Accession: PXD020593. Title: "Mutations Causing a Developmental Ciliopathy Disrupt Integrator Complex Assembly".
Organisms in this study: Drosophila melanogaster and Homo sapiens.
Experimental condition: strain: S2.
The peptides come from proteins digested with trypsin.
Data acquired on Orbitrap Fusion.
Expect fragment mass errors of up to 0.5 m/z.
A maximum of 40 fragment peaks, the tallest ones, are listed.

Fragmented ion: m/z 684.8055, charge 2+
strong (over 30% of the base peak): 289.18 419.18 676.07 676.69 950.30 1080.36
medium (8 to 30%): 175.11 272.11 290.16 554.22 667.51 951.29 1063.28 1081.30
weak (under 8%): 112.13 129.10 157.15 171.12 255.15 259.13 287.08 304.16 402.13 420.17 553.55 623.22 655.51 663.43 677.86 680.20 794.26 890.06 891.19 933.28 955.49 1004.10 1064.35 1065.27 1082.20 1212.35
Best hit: RFDGFGNNGDNR
Assignment confidence: very high
Runners-up: n/a
Theoretical neutral mass: 1367.5967 Da; Mass error: -0.2 ppm; Cleavages seen: 8 of 11; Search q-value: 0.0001; Taxon: Drosophila melanogaster; Precursor neutral mass: 1367.596 Da; Residues the ladder does not order: G4-F5, N8-D10
Fragment matches: 129.10 a1+, 157.15 y1-H2O+, 175.11 y1+, 272.11 y2-NH3+, 287.08 b2-NH3+, 289.18 y2+, 304.16 b2+, 402.13 b3-NH3+, 419.18 b3+, 420.17 b3+ M+1, 623.22 b5+, 676.07 precursor-H2O++, 676.69 precursor-NH3++, 680.20 b6+, 794.26 b7+, 891.19 b8-NH3+, 933.28 y9-NH3+, 950.30 y9+, 951.29 y9+ M+1, 1063.28 b10-NH3+, 1064.35 b10-NH3+ M+1, 1080.36 b10+, 1081.30 b10+ M+1, 1212.35 y11+